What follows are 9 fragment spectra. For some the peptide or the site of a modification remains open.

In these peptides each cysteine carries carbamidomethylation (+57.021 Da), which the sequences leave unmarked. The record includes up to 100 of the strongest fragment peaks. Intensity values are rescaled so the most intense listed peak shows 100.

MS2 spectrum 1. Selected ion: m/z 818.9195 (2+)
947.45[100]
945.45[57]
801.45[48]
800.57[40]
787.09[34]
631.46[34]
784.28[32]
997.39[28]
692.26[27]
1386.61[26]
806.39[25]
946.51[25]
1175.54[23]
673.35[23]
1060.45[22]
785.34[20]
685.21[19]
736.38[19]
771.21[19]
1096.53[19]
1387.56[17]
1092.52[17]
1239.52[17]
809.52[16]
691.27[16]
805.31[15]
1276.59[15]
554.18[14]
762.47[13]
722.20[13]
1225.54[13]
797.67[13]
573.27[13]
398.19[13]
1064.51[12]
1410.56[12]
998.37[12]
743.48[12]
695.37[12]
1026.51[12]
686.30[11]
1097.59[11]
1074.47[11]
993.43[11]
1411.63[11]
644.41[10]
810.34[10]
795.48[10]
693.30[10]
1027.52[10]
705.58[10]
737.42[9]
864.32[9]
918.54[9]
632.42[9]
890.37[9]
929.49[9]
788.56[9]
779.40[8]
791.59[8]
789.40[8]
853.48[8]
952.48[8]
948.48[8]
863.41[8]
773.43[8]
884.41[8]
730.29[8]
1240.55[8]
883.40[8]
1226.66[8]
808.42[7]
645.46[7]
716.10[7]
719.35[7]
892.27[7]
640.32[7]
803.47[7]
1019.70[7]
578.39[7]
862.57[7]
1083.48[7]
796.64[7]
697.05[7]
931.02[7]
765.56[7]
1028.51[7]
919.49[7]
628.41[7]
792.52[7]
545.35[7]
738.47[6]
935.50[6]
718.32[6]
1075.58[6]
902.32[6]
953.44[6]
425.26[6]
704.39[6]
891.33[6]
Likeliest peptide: LIGQEVNVVMEYSR - fairly high
Peak labels: 784.28 [y6], 997.39 [y8], 785.34 [y6 iso1], 685.21 [y5], 736.38 [b7-H2O], 1096.53 [y9], 554.18 [y4], 762.47 [y13²⁺], 1225.54 [y10], 1410.56 [y12], 998.37 [y8 iso1], 686.30 [y5 iso1], 1097.59 [y9 iso1], 1411.63 [y12 iso1], 737.42 [b7-H2O iso1], 853.48 [b8], 952.48 [b9], 883.40 [y7], 1226.66 [y10 iso1], 640.32 [b6], 1083.48 [b10], 935.50 [b9-NH3], 953.44 [b9 iso1], 425.26 [y3]

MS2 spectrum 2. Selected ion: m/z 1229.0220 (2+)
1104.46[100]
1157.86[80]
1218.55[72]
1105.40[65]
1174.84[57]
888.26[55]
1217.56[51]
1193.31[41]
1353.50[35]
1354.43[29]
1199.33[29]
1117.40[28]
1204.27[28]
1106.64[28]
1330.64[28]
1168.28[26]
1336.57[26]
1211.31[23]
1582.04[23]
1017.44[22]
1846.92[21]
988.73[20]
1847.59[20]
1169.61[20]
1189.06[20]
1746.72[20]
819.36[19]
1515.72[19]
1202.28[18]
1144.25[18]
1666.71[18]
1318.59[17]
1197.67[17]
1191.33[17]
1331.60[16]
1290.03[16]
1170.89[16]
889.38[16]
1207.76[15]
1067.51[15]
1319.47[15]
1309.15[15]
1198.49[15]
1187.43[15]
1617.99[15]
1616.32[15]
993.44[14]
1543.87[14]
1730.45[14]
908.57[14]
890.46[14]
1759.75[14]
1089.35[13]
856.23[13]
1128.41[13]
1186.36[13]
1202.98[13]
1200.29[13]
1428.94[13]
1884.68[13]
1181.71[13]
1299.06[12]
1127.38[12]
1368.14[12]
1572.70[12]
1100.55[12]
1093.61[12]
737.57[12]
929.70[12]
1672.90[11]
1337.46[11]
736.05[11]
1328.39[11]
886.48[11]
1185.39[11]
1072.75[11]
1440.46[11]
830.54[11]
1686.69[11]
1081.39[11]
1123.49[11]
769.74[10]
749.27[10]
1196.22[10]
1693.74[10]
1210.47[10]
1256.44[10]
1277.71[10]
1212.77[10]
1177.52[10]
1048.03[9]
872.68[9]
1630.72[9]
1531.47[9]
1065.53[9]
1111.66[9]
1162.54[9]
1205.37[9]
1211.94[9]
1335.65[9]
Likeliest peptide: SDASSYTDDNALLSETSSYSDTK - fairly high
Peak labels: 1104.46 [y10], 1105.40 [y10 iso1], 888.26 [y8], 1217.56 [y11], 1353.50 [b13], 1354.43 [b13 iso1], 1330.64 [y12], 1336.57 [b13-NH3], 1017.44 [y9], 1846.92 [y17], 1515.72 [y14], 1331.60 [y12 iso1], 889.38 [y8 iso1], 1127.38 [b11], 1337.46 [b13-NH3 iso1], 1630.72 [y15]

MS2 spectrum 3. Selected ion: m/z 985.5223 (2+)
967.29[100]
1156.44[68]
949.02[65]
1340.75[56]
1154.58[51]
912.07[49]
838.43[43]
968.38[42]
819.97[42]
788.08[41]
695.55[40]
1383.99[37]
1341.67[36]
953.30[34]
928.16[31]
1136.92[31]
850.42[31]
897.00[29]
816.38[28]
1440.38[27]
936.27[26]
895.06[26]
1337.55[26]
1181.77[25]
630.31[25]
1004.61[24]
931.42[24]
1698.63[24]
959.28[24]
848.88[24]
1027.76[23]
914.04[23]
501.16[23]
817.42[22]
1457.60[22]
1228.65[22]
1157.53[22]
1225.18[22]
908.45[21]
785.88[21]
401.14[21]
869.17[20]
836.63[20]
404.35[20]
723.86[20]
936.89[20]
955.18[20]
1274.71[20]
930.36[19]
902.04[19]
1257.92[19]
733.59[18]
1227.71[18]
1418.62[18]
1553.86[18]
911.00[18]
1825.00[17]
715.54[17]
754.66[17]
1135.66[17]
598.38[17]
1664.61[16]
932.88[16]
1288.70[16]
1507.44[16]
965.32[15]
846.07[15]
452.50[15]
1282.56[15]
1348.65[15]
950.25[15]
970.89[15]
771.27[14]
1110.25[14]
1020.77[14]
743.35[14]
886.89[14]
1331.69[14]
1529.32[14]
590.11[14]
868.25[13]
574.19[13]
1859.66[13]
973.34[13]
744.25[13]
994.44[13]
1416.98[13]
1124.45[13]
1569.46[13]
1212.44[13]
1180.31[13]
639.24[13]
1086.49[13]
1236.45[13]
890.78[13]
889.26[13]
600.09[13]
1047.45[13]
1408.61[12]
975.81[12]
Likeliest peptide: unknown

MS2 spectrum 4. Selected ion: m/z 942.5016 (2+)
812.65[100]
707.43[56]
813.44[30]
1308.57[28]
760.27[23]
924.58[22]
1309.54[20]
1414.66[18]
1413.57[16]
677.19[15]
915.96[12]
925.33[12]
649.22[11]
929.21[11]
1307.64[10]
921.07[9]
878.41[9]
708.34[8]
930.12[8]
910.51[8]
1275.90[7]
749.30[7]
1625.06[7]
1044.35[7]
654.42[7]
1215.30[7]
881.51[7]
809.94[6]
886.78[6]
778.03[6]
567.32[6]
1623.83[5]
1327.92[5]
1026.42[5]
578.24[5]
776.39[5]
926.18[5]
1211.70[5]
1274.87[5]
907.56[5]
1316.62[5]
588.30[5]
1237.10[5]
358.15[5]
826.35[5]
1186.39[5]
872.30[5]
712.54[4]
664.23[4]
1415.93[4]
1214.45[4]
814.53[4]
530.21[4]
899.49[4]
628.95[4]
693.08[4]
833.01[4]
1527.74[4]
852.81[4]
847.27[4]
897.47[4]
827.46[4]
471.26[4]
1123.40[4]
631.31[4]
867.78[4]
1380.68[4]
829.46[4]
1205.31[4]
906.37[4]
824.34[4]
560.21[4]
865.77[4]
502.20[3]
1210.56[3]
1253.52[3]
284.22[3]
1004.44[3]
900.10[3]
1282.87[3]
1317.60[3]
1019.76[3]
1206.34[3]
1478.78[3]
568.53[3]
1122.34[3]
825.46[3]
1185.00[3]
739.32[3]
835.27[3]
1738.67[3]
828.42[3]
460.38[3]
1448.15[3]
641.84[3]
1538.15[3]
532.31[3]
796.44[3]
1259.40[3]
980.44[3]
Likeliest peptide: FIPLPPYSYLFNGIDK - very low
Peak labels: 812.65 [y14²⁺], 707.43 [y12²⁺], 1414.66 [y12 iso1], 1413.57 [y12], 1623.83 [y14], 1316.62 [y11], 897.47 [b8-H2O], 471.26 [b4], 1317.60 [y11 iso1]

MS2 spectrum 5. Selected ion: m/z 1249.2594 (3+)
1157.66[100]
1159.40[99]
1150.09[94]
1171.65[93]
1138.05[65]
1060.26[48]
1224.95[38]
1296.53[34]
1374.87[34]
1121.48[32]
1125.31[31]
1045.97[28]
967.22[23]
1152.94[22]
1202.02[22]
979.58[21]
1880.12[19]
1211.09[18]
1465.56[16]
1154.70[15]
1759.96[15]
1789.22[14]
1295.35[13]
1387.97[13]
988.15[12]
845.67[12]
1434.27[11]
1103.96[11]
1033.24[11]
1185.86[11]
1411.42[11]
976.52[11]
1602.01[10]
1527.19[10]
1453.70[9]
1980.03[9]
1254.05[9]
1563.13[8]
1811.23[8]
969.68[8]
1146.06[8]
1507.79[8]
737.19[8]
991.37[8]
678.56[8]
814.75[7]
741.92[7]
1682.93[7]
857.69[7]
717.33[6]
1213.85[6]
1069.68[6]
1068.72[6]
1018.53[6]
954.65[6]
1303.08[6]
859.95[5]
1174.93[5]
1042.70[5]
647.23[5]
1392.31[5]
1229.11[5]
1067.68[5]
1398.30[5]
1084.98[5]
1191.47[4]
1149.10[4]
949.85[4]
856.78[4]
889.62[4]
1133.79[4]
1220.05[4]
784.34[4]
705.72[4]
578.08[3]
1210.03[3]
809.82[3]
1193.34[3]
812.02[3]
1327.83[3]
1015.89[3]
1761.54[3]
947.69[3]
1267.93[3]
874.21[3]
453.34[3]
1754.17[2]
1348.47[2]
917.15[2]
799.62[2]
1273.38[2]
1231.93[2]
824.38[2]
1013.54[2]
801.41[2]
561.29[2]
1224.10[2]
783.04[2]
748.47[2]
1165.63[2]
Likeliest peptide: unassigned

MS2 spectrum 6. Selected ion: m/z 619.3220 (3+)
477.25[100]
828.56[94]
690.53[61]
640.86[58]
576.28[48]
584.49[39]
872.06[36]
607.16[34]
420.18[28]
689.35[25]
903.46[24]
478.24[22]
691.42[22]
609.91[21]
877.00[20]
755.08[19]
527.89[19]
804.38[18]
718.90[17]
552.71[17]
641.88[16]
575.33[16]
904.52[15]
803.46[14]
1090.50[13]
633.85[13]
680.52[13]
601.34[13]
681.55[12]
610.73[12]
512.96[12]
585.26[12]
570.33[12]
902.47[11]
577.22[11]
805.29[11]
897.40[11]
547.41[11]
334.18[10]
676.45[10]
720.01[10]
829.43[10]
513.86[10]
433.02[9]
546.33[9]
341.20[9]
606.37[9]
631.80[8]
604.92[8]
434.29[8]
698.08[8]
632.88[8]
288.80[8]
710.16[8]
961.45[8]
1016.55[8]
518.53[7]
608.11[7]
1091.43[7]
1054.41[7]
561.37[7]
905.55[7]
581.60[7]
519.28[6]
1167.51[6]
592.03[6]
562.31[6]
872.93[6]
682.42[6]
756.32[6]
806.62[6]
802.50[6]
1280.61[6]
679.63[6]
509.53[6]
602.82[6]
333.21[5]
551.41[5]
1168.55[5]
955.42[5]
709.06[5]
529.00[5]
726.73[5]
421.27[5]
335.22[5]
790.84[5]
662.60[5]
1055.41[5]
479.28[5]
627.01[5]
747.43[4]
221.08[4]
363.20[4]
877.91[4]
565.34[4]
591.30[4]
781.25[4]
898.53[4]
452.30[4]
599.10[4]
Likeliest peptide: unidentified

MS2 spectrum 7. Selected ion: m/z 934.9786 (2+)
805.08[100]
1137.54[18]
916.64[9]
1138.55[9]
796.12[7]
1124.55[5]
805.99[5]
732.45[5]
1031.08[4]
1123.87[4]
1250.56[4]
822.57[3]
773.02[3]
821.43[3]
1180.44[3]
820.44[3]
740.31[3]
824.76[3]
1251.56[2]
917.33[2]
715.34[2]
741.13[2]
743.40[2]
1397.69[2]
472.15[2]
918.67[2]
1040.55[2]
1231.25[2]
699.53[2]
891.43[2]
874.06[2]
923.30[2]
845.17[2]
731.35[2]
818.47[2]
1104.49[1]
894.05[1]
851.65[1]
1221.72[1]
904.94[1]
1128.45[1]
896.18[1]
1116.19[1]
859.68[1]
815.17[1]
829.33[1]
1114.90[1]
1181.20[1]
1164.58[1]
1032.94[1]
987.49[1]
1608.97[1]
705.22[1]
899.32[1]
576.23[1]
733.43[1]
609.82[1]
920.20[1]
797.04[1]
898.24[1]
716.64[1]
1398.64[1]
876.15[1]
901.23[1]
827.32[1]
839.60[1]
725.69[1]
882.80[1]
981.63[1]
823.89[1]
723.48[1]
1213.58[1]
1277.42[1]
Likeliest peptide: unknown

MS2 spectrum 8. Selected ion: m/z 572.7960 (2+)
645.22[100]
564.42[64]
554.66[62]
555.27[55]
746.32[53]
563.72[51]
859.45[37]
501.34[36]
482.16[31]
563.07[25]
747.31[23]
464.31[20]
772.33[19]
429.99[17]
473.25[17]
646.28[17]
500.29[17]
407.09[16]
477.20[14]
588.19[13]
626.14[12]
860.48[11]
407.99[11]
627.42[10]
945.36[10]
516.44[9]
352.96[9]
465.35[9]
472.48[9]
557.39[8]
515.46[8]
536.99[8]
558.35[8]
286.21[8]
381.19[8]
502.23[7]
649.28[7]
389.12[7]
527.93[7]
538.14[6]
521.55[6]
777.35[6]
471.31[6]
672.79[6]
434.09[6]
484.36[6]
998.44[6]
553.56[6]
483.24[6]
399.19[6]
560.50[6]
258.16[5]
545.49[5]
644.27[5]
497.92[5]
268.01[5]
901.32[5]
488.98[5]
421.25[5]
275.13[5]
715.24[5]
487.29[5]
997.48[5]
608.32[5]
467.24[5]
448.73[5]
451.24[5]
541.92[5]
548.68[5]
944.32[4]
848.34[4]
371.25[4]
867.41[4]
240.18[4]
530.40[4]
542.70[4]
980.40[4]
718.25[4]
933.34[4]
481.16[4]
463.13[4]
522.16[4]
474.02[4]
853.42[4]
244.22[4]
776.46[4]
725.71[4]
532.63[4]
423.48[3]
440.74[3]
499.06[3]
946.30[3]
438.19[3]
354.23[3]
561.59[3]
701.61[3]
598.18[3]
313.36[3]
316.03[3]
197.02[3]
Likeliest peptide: no reliable match

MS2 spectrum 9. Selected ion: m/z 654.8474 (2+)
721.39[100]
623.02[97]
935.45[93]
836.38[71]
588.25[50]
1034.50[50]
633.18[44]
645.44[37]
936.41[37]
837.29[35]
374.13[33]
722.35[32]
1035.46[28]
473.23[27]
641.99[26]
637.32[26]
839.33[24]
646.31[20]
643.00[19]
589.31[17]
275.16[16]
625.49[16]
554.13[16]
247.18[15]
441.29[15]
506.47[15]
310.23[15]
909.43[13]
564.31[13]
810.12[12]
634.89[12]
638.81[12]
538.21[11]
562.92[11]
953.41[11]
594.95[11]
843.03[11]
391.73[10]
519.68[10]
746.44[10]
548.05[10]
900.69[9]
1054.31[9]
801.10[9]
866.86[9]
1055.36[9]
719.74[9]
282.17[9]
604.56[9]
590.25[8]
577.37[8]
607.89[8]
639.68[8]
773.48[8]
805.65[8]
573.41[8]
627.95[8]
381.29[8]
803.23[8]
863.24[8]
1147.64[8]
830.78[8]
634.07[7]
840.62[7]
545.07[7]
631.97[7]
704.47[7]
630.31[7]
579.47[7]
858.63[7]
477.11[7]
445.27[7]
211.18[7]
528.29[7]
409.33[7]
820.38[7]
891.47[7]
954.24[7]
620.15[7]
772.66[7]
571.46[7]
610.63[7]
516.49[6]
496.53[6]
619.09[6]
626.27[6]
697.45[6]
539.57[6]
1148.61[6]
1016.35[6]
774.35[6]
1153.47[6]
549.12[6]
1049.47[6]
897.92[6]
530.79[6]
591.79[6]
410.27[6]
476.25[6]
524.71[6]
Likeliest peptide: no reliable match

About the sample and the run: The biological material was derived from Ceratopteris richardii. The peptides come from proteins digested with trypsin. Acquired on Orbitrap Fusion. Fragment masses are of low resolution, good to about 0.5 m/z.